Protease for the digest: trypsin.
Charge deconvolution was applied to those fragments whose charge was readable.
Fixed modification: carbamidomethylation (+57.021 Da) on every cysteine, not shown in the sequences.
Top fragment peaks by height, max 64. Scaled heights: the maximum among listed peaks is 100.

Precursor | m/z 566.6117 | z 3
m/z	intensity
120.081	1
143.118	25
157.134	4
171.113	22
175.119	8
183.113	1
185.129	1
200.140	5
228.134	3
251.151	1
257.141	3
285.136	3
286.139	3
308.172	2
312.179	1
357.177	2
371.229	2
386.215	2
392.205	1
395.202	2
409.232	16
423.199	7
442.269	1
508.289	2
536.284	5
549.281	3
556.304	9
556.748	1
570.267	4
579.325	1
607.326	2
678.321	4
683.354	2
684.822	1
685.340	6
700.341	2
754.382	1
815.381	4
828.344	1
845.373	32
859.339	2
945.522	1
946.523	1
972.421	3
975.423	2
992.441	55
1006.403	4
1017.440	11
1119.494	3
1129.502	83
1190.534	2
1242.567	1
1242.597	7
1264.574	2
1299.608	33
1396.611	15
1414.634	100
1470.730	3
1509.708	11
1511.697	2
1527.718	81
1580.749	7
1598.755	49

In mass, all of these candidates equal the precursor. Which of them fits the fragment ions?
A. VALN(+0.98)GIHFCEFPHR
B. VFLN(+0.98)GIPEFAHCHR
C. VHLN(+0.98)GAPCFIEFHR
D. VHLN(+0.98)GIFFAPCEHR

Candidate A, VALN(+0.98)GIHFCEFPHR. b and y ions with a match: 14 for A, 3 for B, 3 for C and 3 for D.

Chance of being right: 98%
Ion assignments: 1414.63: y11 | 1129.50: y8 | 1527.72: y12 | 992.44: y7 | 1598.76: y13 | 1299.61: y10 | 845.37: y6 | 143.12: a2 | 171.11: b2 | 409.23: y3 | 1509.71: y12-H2O | 556.30: y4 | 175.12: y1 | 1580.75: y13-H2O | 1242.60: y9 | 423.20: int. N(+0.98)GIH | 685.34: y5 | 157.13: int. AL-CO | 286.14: int. LN(+0.98)G | 257.14: int. HF-CO | 285.14: int. HF | 308.17: int. GIH | 975.42: y7-NH3 | 357.18: int. ALN(+0.98)G | 251.15: int. IH | 185.13: int. AL | 392.21: y3-NH3 | 312.18: y2 | 120.08: imm. F | 828.34: y6-NH3 | 684.82: b12-H2O++